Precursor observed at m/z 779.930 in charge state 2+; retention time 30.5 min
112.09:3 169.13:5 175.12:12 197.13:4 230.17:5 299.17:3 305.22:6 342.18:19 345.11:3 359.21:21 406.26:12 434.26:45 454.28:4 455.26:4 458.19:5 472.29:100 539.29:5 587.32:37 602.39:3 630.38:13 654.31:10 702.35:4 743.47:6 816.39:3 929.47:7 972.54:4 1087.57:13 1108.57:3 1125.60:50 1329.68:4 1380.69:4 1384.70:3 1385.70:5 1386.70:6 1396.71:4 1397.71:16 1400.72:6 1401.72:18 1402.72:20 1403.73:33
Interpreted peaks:
175.12,y1+
359.21,y3+
472.29,y4+
587.32,y5+
702.35,y6+
816.39,y7+
929.47,y8+
1125.60,y10+
434.26,b1+
630.38,b3+
743.47,b4+
972.54,b6+
1087.57,b7+
342.18,y3-NH3+
454.28,y4-H2O+
455.26,y4-NH3+
1108.57,y10-NH3+
406.26,a1+
602.39,a3+
169.13,int(PV-CO)
197.13,int(PV)
345.11,int(NDD)
458.19,int(LNDD)
539.29,int(PVLND)
654.31,int(PVLNDD)
112.09,R-NH3 immonium
305.22,whole tag
Hits:
  [TMTpro]-EPVLNDDLPSR, probability 0.99
Calculated monoisotopic mass: 1557.8323 Da
Bond coverage: 8 of 10
Protein: Dimethylaniline monooxygenase [N-oxide-forming] 2 (Fmo2, Q8K2I3)
Organism: Mus musculus
Precursor neutral mass: 1557.845 Da
Residues the ladder does not order: P2-V3, P9-S10

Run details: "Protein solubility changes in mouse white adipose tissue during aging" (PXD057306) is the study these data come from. Sample organism: Mus musculus. Sample conditions: run type: fraction series; material: white adipose tissue; fraction: basic pH reverse phase fraction 12. Proteolytic enzyme: trypsin. Spectra from Q Exactive HF, fragmentation method HCD.